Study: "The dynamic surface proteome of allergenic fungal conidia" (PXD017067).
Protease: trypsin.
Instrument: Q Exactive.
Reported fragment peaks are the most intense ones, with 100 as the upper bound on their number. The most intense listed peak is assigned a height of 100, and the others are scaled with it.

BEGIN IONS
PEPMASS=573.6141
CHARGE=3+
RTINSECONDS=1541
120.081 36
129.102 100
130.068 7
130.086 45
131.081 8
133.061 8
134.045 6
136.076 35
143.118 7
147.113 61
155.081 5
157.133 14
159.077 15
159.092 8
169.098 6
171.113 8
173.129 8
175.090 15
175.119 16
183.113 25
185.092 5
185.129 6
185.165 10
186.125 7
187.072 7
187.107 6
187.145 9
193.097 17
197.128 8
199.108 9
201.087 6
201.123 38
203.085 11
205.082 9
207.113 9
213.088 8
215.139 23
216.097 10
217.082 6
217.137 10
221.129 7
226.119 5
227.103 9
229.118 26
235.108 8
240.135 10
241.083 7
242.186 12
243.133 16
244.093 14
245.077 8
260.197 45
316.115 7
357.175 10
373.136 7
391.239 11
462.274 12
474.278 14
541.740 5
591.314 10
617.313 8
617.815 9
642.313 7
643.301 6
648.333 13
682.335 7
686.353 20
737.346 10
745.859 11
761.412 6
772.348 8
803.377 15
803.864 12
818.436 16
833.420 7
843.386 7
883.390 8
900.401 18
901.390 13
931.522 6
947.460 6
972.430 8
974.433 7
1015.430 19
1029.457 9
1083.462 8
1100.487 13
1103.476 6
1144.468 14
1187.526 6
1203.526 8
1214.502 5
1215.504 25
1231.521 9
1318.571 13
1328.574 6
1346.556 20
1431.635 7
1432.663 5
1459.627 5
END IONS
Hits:
- IDQELREEDEAMLK (99%)
PTMs: none
Formula: C71H119N19O28S
Precursor mass error: +0.7 ppm
Intensity explained: 35%
Backbone bonds with an ion: 9 of 13
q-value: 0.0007
Protein: Uncharacterized protein (AA0117_g9792, A0A177DLT8)
Position in protein: 99-112
Residues whose order the peaks leave open: L5-D9
Labelled peaks:
147.113 → y1
260.197 → y2
391.239 → y3
462.274 → y4
591.314 → y5
617.313 → y10^2
745.859 → y12^2
803.377 → y13^2
229.118 → b2
357.175 → b3
1328.574 → b11
1459.627 → b12
129.102 → y1-18
130.086 → y1-17
242.186 → y2-18
737.346 → y12-17^2
201.123 → a2
1431.635 → a12
316.115 → int(DEA)
373.136 → int(DQE)
617.815 → y10^2 M+1